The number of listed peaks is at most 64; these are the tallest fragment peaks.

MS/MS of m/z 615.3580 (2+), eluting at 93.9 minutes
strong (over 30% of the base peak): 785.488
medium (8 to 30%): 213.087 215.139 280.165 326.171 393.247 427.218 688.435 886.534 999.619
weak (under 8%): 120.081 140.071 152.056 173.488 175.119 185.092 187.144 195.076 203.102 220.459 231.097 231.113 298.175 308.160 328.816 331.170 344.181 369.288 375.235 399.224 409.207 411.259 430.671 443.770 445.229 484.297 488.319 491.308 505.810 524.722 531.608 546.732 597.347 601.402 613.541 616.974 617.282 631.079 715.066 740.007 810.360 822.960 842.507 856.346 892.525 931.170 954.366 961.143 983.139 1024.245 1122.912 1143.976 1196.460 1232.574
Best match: ETLTPSLLLSR
P(correct): 0.99
Formula: C54H96N14O18 | Theoretical neutral mass: 1228.7027 Da | Error: -1.0 ppm | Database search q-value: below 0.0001 | Organism: Chlamydomonas reinhardtii | Measured neutral mass: 1228.701 Da | Order not fixed by the main ion series: E1-T2, L9-S10
Fragment ions: y7 (785.488), b4-H2O (427.218), y7++ (393.247), y8 (886.534), b3-H2O (326.171), b2-H2O (213.087), y9 (999.619), y6 (688.435), TL internal (215.139), PSL-H2O internal (280.165), TL-CO internal (187.144), y8++ (443.770), PS internal (185.092), b2 (231.097), a2 (203.102), PSL internal (298.175), b4 (445.229), LTPS internal (399.224), y3 (375.235), y1 (175.119), b3 (344.181), PSLL internal (411.259), y9-H2O++ (491.308), y4 (488.319), y5 (601.402)

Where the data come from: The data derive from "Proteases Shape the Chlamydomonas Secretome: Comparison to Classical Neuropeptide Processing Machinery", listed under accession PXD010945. The biological material was derived from Chlamydomonas reinhardtii. Enzymatic digestion was performed using trypsin. Instrument = Orbitrap Fusion.